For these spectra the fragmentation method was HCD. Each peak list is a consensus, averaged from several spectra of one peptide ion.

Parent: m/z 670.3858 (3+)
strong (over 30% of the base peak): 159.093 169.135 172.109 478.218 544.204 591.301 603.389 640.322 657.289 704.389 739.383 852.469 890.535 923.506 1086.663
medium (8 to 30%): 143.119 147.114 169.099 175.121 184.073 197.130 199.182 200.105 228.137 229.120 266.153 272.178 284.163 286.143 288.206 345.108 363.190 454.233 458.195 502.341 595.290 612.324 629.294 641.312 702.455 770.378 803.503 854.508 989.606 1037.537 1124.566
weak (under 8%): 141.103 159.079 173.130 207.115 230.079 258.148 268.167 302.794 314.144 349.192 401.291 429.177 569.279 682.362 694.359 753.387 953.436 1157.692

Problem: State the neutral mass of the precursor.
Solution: The m/z less the proton mass (1.00728), all multiplied by 3, is 2008.136 Da.

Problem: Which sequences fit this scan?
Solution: (cam)-LPEGWVIAPVSTVTTLIR
Probability: 0.98
Other possibilities: none in contention

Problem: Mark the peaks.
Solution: 141.103 -> internal-AP-CO | 143.119 -> a1 | 159.093 -> imm. W | 169.099 -> internal-AP | 169.135 -> internal-PV-CO | 175.121 -> y1 | 197.130 -> internal-PV | 266.153 -> internal-PVS-H2O | 268.167 -> b2 | 284.163 -> internal-PVS | 288.206 -> y2 | 401.291 -> y3 | 454.233 -> b4 | 502.341 -> y4 | 569.279 -> internal-PEGWV | 603.389 -> y5 | 612.324 -> a5 | 640.322 -> b5 | 682.362 -> internal-PEGWVI | 702.455 -> y6 | 739.383 -> b6 | 803.503 -> y7 | 852.469 -> b7 | 890.535 -> y8 | 923.506 -> b8 | 989.606 -> y9 | 1086.663 -> y10 | 1157.692 -> y11

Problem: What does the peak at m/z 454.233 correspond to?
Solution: At m/z 454.233 the ion is b4, which denotes the first 4 residues (LPEG), charge 1+.

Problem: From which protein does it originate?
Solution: Type I restriction enzyme EcoKI specificity subunit (hsdS, P05719), residues 6 to 23.